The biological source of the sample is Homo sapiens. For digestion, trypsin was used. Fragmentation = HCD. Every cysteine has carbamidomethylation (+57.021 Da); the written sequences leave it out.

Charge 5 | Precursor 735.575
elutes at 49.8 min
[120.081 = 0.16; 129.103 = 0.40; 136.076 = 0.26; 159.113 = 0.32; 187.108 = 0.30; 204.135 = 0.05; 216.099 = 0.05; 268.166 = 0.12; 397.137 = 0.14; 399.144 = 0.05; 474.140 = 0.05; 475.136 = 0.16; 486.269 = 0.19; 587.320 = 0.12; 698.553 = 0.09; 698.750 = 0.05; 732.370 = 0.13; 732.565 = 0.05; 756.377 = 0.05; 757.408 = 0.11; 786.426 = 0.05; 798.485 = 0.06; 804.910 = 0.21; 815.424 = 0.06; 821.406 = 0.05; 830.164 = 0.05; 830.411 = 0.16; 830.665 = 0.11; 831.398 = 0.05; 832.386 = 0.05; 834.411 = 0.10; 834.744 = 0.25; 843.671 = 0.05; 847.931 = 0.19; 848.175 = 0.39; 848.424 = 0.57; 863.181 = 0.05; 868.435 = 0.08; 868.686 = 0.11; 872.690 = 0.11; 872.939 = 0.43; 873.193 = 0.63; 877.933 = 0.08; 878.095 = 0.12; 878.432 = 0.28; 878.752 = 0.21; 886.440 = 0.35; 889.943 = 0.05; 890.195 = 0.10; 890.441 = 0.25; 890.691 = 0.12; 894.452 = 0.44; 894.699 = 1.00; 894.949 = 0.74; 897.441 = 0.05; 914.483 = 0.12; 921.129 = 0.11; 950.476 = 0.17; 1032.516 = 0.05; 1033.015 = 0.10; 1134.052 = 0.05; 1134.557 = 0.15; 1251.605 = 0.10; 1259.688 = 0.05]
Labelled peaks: y2+ = 204.135, y5+ = 486.269, y14++ = 804.910, y15++ = 886.440, y16++ = 950.476, y21+++ = 834.411, y22+++ = 878.095, b2+ = 187.108, b8+ = 786.426, b9+ = 914.483, b11++ = 587.320, b20++ = 1134.052, b20+++ = 756.377, y1-H2O+ = 129.103, y15-NH3++ = 877.933, b3-H2O+ = 268.166, a2+ = 159.113, immonium F = 120.081, immonium Y = 136.076, y21+++ isotope = 834.744, y22+++ isotope = 878.432
Best hit: VSVAARMAQKMSFGFYKYSNMEFVRMKGPQGK (prob. 90%)
Modifications: none
Elemental formula: C164H257N45O43S4
Calculated monoisotopic mass: 3672.8190 Da
Intensity explained: 33%
Cleavages seen: 11 of 31
Species: Homo sapiens
Residues whose order the peaks leave open: V1-S2, V3-A8, S12-Y16, S19-N20, M21-K27, G28-Q30, G31-K32